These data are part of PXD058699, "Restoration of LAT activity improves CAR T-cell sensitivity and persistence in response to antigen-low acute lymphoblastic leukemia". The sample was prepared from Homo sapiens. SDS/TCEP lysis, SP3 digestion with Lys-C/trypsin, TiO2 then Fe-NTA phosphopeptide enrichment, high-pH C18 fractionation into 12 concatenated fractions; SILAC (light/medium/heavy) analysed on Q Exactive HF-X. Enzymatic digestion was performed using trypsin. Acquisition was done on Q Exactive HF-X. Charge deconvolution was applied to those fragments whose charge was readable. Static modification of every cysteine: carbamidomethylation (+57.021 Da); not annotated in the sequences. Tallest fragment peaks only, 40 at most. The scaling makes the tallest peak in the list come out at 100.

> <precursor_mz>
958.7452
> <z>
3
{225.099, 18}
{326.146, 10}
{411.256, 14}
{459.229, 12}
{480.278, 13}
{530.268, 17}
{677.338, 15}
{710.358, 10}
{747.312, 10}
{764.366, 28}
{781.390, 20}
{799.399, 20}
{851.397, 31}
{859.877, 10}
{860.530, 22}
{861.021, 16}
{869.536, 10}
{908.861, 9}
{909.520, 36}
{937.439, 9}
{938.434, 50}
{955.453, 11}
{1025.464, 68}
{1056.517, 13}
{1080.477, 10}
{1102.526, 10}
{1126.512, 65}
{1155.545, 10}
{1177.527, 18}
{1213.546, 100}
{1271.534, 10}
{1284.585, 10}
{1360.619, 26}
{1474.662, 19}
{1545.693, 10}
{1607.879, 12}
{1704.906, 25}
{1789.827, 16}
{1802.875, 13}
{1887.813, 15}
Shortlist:
1) SHTVTTTASS(ph)FAENFSTSSSSFAYDR(+6) (toss-up)
2) SHTVTTTAS(ph)SFAENFSTSSSSFAYDR(+6) (toss-up)
The fragments leave the site open.
From protein: CKLF-like MARVEL transmembrane domain-containing protein 8 (CMTM8, Q8IZV2); Neutral mass: 2873.214 Da
Fragment ions, assuming the first: 225.10: b2, 326.15: b3, 459.23: y3, 530.27: y4, 677.34: y5, 764.37: y6, 781.39: b8-H2O, 799.40: b8, 851.40: y7, 938.43: y8, 955.45: b10-H3PO4, 1025.46: y9, 1102.53: b11-H3PO4, 1126.51: y10, 1213.55: y11, 1271.53: b12, 1360.62: y12, 1474.66: y13